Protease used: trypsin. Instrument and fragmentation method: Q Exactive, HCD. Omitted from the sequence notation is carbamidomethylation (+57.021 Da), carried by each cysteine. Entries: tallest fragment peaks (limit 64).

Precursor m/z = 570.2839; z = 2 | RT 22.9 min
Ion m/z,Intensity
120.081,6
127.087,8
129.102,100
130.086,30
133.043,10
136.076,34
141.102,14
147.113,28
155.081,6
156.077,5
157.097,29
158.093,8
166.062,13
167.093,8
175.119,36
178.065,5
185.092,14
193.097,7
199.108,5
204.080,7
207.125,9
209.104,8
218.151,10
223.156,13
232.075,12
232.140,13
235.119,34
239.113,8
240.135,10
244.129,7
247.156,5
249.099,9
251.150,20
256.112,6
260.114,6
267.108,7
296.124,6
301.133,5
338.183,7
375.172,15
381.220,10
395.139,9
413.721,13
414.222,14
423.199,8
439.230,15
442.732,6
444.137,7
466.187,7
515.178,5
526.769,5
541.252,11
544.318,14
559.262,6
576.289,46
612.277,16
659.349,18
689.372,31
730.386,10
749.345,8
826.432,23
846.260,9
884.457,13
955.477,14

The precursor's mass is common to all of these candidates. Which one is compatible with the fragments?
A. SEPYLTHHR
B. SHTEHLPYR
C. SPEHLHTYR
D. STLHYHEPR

Option C.

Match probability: 99%
Peaks accounted for: 136.076 [imm. Y], 157.097 [a2], 158.093 [y1-NH3], 175.119 [y1], 185.092 [b2], 296.124 [b3-H2O], 338.183 [y2], 413.721 [y6^2], 414.222 [y6^2 M+1], 439.230 [y3], 526.769 [y8^2], 559.262 [y4-NH3], 576.289 [y4], 689.372 [y5], 826.432 [y6], 955.477 [y7]